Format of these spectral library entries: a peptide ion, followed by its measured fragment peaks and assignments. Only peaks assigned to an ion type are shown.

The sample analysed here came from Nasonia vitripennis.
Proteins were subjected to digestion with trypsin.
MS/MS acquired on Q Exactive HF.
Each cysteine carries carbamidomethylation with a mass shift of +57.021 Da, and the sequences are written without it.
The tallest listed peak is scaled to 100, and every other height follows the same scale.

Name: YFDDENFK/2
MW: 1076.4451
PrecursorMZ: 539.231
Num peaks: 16
84.045 8 imm. E-H2O
84.081 20 imm. K-NH3
87.055 5 imm. N
102.055 6 imm. E
120.081 54 imm. F
129.102 63 y1-H2O
130.086 9 y1-NH3
136.075 100 imm. Y
147.112 21 y1
283.143 41 a2
294.181 7 y2
408.224 5 y3
449.188 7 y7-NH3^2+
652.295 8 y5
767.320 27 y6
914.383 11 y7
How sure: confident